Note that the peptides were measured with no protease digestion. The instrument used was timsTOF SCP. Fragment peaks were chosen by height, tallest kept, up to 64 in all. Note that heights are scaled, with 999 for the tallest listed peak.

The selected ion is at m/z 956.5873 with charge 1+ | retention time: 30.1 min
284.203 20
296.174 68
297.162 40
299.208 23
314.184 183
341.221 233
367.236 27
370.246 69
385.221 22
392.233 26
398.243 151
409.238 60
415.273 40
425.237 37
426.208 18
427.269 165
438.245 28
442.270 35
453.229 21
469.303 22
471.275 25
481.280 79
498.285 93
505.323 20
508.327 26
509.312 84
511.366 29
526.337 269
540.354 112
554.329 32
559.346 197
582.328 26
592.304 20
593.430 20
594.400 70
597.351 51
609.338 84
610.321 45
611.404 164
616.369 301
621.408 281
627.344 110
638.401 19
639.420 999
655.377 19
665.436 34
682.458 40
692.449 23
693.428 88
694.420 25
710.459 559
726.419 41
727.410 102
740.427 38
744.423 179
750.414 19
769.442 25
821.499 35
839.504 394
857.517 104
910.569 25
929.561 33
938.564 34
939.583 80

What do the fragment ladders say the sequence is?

For precursor m/z 956.5873 and charge 1+: neutral mass 955.580 Da.

Beginning at water plus a proton (19.018), read the y ions from the C-terminus:
y? 559.346: +540.328 = an unread stretch
y? 616.369: +57.023 = G
y? 744.423: +128.054 = Q
y? 857.517: +113.094 = L/I
From the last y ion to the intact peptide (MH+): 99.07 = V

b series read N-terminus first; origin at a proton (1.007):
b? 341.221: +340.214 = an unread stretch
b? 398.243: +57.022 = G
b? 526.337: +128.094 = K
b? 639.420: +113.083 = L/I
b? 710.459: +71.039 = A
b? 839.504: +129.045 = E
Delta (MH+ - H2O - last b): 99.07 = V

Spectrum assigned to VLQGKLAEV (calc. 955.570 Da). The ladders do not distinguish L from I.

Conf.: 99%
Assignments: 299.208 is GKL internal, 314.184 is QGK internal, 341.221 is b3, 370.246 is a4, 398.243 is b4, 427.269 is LQGK internal, 442.270 is KLAE internal, 508.327 is b5-H2O, 509.312 is b5-NH3, 526.337 is b5, 559.346 is y5, 616.369 is y6, 621.408 is b6-H2O, 639.420 is b6, 682.458 is a7, 692.449 is b7-H2O, 693.428 is b7-NH3, 694.420 is b7-NH3+i, 710.459 is b7, 726.419 is y7-H2O, 727.410 is y7-NH3, 744.423 is y7, 821.499 is b8-H2O, 839.504 is b8, 857.517 is y8, 938.564 is precursor-H2O